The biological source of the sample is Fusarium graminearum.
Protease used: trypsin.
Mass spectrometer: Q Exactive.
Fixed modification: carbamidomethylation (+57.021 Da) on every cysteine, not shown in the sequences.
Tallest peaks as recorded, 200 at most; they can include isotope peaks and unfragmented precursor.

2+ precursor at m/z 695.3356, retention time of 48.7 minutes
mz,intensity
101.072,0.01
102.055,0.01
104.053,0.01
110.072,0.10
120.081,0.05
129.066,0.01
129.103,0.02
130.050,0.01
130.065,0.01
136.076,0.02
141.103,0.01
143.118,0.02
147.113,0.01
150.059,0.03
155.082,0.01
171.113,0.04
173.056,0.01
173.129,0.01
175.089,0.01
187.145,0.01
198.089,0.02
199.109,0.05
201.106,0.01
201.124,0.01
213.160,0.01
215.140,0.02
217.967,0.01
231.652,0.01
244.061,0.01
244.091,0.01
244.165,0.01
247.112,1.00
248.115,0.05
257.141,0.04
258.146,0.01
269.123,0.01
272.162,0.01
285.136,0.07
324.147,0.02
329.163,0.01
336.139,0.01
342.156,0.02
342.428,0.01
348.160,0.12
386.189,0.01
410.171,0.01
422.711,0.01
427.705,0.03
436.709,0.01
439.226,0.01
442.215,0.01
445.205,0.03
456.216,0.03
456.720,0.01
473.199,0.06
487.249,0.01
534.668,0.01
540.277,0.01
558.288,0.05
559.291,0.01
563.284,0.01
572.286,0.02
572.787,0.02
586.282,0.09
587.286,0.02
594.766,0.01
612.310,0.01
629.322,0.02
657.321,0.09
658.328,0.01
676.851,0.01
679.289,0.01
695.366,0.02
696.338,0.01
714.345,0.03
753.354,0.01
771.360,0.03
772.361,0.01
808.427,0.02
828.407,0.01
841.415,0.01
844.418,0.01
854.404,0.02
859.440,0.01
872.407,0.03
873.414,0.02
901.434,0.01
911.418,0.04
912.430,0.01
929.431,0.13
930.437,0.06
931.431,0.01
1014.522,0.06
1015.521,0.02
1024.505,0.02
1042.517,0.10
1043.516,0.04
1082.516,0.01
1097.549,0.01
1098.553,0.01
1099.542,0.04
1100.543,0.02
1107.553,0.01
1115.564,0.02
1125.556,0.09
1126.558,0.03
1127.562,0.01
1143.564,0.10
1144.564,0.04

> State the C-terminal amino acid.
Methionine, symbol M.

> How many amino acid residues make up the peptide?
Length: 14 residues.

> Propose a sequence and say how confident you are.
HFGMIAGGTGITPM, 0.99

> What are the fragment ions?
101.072 (int AG-CO), 104.053 (imm(M)), 110.072 (imm(H)), 120.081 (imm(F)), 129.066 (int AG), 143.118 (int GI-CO), 150.059 (y(1)), 171.113 (int GI), 187.145 (int IT-CO), 199.109 (int TP), 215.140 (int IT), 247.112 (y(2)), 248.115 (y(2) iso1), 257.141 (a(2)), 258.146 (a(2) iso1), 272.162 (int TGI), 285.136 (b(2)), 324.147 (b(3)-H2O), 336.139 (int FGM), 342.156 (b(3)), 348.160 (y(3)), 386.189 (b(8)++), 427.705 (b(9)-H2O++), 436.709 (b(9)++), 445.205 (a(4)), 456.216 (b(10)-H2O++), 456.720 (b(10)-H2O++ iso1), 473.199 (b(4)), 558.288 (a(5)), 559.291 (a(5) iso1), 563.284 (b(12)-H2O++), 572.286 (b(12)++), 572.787 (b(12)++ iso1), 586.282 (b(5)), 587.286 (b(5) iso1), 629.322 (a(6)), 657.321 (b(6)), 658.328 (b(6) iso1), 714.345 (b(7)), 753.354 (b(8)-H2O), 771.360 (b(8)), 772.361 (b(8) iso1), 844.418 (a(9)), 854.404 (b(9)-H2O), 872.407 (b(9)), 873.414 (b(9) iso1), 901.434 (a(10)), 911.418 (b(10)-H2O), 929.431 (b(10)), 930.437 (b(10) iso1), 1014.522 (a(11)), 1015.521 (a(11) iso1), 1024.505 (b(11)-H2O), 1042.517 (b(11)), 1043.516 (b(11) iso1), 1115.564 (a(12)), 1125.556 (b(12)-H2O), 1126.558 (b(12)-H2O iso1), 1127.562 (b(12)-H2O iso2), 1143.564 (b(12)), 1144.564 (b(12) iso1)

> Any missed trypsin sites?
Count: 0.

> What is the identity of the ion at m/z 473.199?
m/z 473.199, ion b(4), the first 4 residues (HFGM), charge 1+.

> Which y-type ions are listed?
y1, y2 and y3.